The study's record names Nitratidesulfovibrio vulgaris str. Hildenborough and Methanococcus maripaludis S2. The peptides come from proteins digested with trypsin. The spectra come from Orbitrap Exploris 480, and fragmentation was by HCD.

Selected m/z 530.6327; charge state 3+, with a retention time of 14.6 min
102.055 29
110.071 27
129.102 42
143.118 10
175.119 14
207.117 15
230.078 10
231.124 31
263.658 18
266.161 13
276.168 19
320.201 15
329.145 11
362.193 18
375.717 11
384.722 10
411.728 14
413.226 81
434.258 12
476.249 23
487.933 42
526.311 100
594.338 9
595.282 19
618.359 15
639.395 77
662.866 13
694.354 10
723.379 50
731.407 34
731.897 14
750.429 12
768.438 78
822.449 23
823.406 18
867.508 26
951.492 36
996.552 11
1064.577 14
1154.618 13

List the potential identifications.
- KHGISAEVEIIHTR, 0.99

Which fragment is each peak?
y(1)	175.119
y(2)	276.168
y(3)	413.226
y(3)²⁺	207.117
y(4)	526.311
y(4)²⁺	263.658
y(5)	639.395
y(5)²⁺	320.201
y(6)	768.438
y(6)²⁺	384.722
y(7)	867.508
y(7)²⁺	434.258
y(8)	996.552
y(10)	1154.618
y(12)²⁺	662.866
y(13)³⁺	487.933
b(2)	266.161
b(6)	594.338
b(7)	723.379
b(7)²⁺	362.193
b(8)	822.449
b(8)²⁺	411.728
b(9)	951.492
b(9)²⁺	476.249
b(10)	1064.577
y(6)-H2O	750.429
y(6)-H2O²⁺	375.717
Imm-E	102.055
Imm-H	110.071